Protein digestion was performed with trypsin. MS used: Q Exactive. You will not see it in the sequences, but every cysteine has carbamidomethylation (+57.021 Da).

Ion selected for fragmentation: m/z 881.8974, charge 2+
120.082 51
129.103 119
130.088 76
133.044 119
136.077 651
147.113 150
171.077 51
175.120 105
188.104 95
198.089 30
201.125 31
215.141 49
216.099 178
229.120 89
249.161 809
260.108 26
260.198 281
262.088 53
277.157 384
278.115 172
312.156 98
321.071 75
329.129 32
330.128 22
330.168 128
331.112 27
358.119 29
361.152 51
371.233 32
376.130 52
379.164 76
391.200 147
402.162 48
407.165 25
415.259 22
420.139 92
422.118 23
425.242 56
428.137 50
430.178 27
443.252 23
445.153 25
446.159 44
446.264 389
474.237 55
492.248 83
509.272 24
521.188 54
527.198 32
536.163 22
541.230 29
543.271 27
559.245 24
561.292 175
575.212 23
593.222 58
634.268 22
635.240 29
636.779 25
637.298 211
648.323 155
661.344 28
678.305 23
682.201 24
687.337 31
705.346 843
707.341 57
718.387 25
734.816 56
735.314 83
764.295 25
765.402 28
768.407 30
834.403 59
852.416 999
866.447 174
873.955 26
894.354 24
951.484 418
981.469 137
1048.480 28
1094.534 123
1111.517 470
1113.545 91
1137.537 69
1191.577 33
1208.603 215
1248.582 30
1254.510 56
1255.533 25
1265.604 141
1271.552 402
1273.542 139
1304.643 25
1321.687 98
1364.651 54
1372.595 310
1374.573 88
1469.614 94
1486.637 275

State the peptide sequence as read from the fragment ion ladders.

The precursor ion at m/z 881.8974 carries charge 2+, so its neutral mass is 1761.780 Da.

The y series goes from the C-terminus, and its starting value is water plus a proton (19.018):
y1 147.113: +128.095 = K
y2 260.198: +113.085 = L/I
y 446.264: +186.066 = perhaps W, or A + D, or E + G (order unknown)
y 561.292: +115.028 = D
y 648.323: +87.031 = S
y 705.346: +57.023 = G
y 852.416: +147.070 = F
y 951.484: +99.068 = V
y 1111.517: +160.033 = C(+57.02)
y 1271.552: +160.035 = C(+57.02)
y 1372.595: +101.043 = T
y 1486.637: +114.042 = N
How far from the last y ion to MH+? 276.15 = perhaps L/I + Y (order unknown)

b series, N-terminal end first, starting from the mass of a proton (1.007):
b2 277.157: +276.150 = perhaps L/I + Y (order unknown)
b3 391.200: +114.043 = N
b4 492.248: +101.048 = T

From these steps alone: <gap 276.150>NTCCVFGSD<gap 186.066>LK. Leu and Ile weigh the same, so both are written L.

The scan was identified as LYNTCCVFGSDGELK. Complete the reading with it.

LY accounts for the 276.150 gap (calc. 276.147).
GE accounts for the 186.066 gap (calc. 186.064).
Total: 1761.770 Da calculated, 1761.780 Da from the precursor.

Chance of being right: 99%
What each peak is: 147.113 y1, 260.198 y2, 446.264 y4, 561.292 y5, 648.323 y6, 705.346 y7, 852.416 y8, 951.484 y9, 1111.517 y10, 1271.552 y11, 1372.595 y12, 1486.637 y13, 277.157 b2, 391.200 b3, 492.248 b4, 129.103 y1-H2O, 130.088 y1-NH3, 371.233 y3-H2O, 687.337 y7-H2O, 834.403 y8-H2O, 1254.510 y11-NH3, 1469.614 y13-NH3, 734.816 y13-H2O²⁺, 735.314 y13-NH3²⁺, 474.237 b4-H2O, 634.268 b5-H2O, 894.354 b7-NH3, 249.161 a2, 188.104 int. NT-CO, 198.089 int. NT-H2O, 216.099 int. NT, 260.108 int. CV, 262.088 int. TC, 278.115 int. YN, 321.071 int. CC, 358.119 int. NTC-H2O, 361.152 int. YNT-H2O, 376.130 int. NTC, 379.164 int. YNT, 420.139 int. CCV, 422.118 int. TCC, 521.188 int. TCCV, 536.163 int. NTCC, 120.082 imm F, 133.044 imm C(cam), 136.077 imm Y